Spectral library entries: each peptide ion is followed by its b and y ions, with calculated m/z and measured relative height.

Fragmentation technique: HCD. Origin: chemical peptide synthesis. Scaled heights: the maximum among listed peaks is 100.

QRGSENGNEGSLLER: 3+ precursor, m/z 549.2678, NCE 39
175.12 | 100 y1+
215.11 | 2 b4++
285.17 | 10 b2+
304.16 | 21 y2+
342.19 | 3 b3+
417.25 | 42 y3+
429.22 | 10 b4+
558.26 | 23 b5+
617.36 | 23 y5+
672.31 | 6 b6+
674.38 | 52 y6+
729.33 | 18 b7+
759.37 | 4 y14++
803.43 | 11 y7+
843.37 | 6 b8+
917.47 | 4 y8+

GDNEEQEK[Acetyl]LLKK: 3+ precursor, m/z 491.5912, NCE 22
147.11 | 2 y1+
173.06 | 19 b2+
287.10 | 2 b3+
400.77 | 2 y6++
416.14 | 2 b4+
464.79 | 7 y7++
529.32 | 25 y8++
593.84 | 24 y9++
650.86 | 100 y10++
708.37 | 1 y11++

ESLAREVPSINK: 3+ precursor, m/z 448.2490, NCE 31
131.08 | 3 y2++
147.11 | 14 y1+
217.08 | 3 b2+
261.16 | 44 y2+
279.67 | 42 y5++
329.20 | 5 y6++
374.24 | 13 y3+
461.27 | 29 y4+
471.77 | 4 y8++
507.29 | 13 y9++
557.30 | 2 b5+
558.32 | 100 y5+
563.83 | 13 y10++
607.35 | 9 y11++
657.39 | 2 y6+
686.35 | 8 b6+
785.42 | 4 b7+

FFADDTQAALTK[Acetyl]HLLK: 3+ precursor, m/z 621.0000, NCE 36
147.11 | 38 y1+
260.20 | 24 y2+
295.14 | 52 b2+
366.18 | 6 b3+
373.28 | 18 y3+
391.25 | 4 y6++
447.79 | 5 y7++
481.21 | 7 b4+
483.31 | 8 y8++
510.34 | 60 y4+
518.83 | 2 y9++
582.86 | 3 y10++
596.24 | 6 b5+
633.38 | 3 y11++
680.45 | 41 y5+
690.90 | 2 y12++
697.28 | 3 b6+
781.49 | 84 y6+
783.93 | 7 y14++
825.34 | 6 b7+
894.58 | 75 y7+
965.61 | 94 y8+
1036.65 | 100 y9+
1164.71 | 20 y10+
1265.76 | 6 y11+
1495.81 | 2 y13+

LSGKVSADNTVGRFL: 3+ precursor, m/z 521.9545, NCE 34
132.10 | 3 y1+
201.12 | 12 b2+
279.17 | 5 y2+
296.18 | 4 y5++
379.71 | 1 b8++
386.24 | 4 b4+
435.27 | 2 y3+
436.73 | 2 b9++
485.31 | 8 b5+
487.25 | 2 b10++
492.29 | 100 y4+
540.28 | 1 y10++
572.34 | 3 b6+
591.36 | 58 y5+
643.38 | 3 b7+
653.86 | 1 y12++
682.37 | 3 y13++
692.41 | 16 y6+
716.88 | 6 b14++
725.89 | 7 y14++
758.40 | 12 b8+
806.45 | 8 y7+
872.45 | 8 b9+
921.48 | 5 y8+
973.49 | 3 b10+
992.52 | 4 y9+
1079.55 | 12 y10+
1178.62 | 6 y11+

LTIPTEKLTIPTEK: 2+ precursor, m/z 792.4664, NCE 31
147.11 | 7 y1+
215.14 | 22 b2+
276.16 | 6 y2+
377.20 | 4 y3+
474.26 | 51 y4+
529.81 | 1 y9++
580.33 | 5 y10++
587.34 | 6 y5+
628.86 | 100 y11++
655.37 | 1 b6+
685.40 | 19 y12++
688.39 | 10 y6+
735.92 | 2 y13++
783.46 | 36 b7+
801.47 | 10 y7+
896.55 | 5 b8+
929.57 | 7 y8+
997.59 | 3 b9+
1058.61 | 5 y9+
1110.68 | 6 b10+
1159.66 | 5 y10+
1256.71 | 43 y11+
1369.79 | 2 y12+

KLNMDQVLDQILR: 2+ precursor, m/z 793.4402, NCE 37
175.12 | 28 y1+
288.20 | 7 y2+
356.23 | 17 b3+
401.29 | 9 y3+
487.27 | 15 b4+
529.35 | 47 y4+
644.37 | 21 y5+
757.46 | 35 y6+
856.53 | 24 y7+
984.58 | 41 y8+
1099.61 | 50 y9+
1230.65 | 100 y10+

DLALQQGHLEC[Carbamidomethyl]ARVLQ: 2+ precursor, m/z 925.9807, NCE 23
300.16 | 27 b3+
413.24 | 9 b4+
719.86 | 18 y12++
746.40 | 18 y6+
746.87 | 18 b13++
776.41 | 27 y13++
796.40 | 27 b14++
811.93 | 27 y14++
852.95 | 100 b15++
863.44 | 9 b8+
868.47 | 27 y15++
875.44 | 18 y7+
976.52 | 18 b9+
988.52 | 18 y8+
1105.56 | 9 b10+
1125.58 | 9 y9+
1182.60 | 27 y10+
1310.66 | 9 y11+

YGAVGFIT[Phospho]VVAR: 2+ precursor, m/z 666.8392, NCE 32
175.12 | 14 y1+
221.09 | 74 b2+
246.16 | 11 y2+
292.13 | 100 b3+
345.22 | 16 y3+
391.20 | 3 b4+
444.29 | 12 y4+
521.28 | 3 y9++
625.31 | 8 y5+
738.39 | 8 y6+
885.46 | 12 y7+
942.48 | 56 y8+
1041.55 | 10 y9+
1169.61 | 5 y11+